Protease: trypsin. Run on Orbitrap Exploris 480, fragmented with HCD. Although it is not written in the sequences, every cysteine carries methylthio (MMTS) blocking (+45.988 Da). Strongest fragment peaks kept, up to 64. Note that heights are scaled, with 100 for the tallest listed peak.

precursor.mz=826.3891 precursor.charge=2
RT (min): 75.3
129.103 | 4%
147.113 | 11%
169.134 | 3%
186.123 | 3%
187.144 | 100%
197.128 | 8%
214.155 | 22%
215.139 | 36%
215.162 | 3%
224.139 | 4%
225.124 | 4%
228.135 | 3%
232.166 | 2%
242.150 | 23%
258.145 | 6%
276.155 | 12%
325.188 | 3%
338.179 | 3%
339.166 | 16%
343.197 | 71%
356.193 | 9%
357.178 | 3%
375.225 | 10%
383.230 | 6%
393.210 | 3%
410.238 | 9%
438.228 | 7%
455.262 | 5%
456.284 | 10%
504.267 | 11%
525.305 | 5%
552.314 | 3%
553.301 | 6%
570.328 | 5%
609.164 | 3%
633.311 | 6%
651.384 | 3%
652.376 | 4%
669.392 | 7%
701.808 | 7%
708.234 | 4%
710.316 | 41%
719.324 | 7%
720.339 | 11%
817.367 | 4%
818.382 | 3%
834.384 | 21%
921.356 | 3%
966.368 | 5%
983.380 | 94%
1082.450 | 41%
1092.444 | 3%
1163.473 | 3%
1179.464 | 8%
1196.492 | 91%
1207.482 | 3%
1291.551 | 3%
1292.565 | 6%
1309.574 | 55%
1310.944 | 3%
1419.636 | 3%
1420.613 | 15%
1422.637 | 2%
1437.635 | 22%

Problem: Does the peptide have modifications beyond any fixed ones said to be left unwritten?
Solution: The answer is no.

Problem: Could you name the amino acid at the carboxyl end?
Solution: K, lysine.

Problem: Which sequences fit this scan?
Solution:
#1 TIQLNVCNSEEVEK (confidence 0.99)

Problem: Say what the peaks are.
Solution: y1 (147.113), y2 (276.155), y3 (375.225), y4 (504.267), y5 (633.311), y6 (720.339), y7 (834.384), y8 (983.380), y9 (1082.450), y10 (1196.492), y11 (1309.574), y12 (1437.635), y12^2 (719.324), b2 (215.139), b3 (343.197), b4 (456.284), b5 (570.328), b6 (669.392), b7 (818.382), y1-18 (129.103), y2-18 (258.145), y10-17 (1179.464), y12-18 (1419.636), y12-17 (1420.613), y12-18^2 (710.316), b2-18 (197.128), b3-18 (325.188), b5-18 (552.314), b5-17 (553.301), b6-18 (651.384), a2 (187.144), internal IQ-28 (214.155), internal LN (228.135), internal IQ (242.150), internal QLN (356.193), internal QLNV (455.262)

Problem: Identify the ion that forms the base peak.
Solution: m/z 187.144 = a2; the first 2 residues (TI), charge 1+, minus CO.

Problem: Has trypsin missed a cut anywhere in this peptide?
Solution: It has none.

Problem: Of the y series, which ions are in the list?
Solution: y1, y2, y3, y4, y5, y6, y7, y8, y9, y10, y11 and y12.